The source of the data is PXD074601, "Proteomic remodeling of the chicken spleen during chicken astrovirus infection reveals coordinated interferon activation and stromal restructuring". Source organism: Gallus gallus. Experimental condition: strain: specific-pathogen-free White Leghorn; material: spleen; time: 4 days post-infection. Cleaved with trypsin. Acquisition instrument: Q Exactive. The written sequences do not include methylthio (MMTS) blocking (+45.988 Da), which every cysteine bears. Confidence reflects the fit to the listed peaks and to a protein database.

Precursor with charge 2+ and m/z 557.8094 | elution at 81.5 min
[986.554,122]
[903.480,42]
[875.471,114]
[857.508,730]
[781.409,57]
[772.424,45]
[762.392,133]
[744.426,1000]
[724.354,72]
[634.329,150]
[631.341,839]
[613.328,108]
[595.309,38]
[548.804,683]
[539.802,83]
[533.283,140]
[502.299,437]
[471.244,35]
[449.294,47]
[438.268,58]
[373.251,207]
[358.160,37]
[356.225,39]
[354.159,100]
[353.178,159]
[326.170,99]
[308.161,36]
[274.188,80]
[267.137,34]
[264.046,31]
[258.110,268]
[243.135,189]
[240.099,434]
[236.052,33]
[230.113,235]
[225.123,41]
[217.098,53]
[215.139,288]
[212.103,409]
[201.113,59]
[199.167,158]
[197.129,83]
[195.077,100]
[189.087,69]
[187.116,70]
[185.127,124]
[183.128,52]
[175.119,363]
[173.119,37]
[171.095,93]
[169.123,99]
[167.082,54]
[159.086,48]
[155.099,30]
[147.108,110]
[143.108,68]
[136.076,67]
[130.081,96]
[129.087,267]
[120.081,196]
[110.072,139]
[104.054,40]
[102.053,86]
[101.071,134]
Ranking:
1. QEILEEVVR, probability 0.99
Modified residues: none
Monoisotopic mass: 1113.6030 Da
Precursor error: +1.1 ppm
Matched intensity: 59%
Identified fragments:
744.426,y6
631.341,y5
857.508,y7
548.804,precursor-18^2+
502.299,y4
240.099,b2-18
175.119,y1
215.139,int EI-28
258.110,b2
230.113,a2
243.135,int EI
101.071,a1
986.554,y8
274.188,y2
724.354,b6-18
225.123,int EI-18
356.225,y3-17
595.309,b5-18
358.160,int EEV
471.244,int LEEV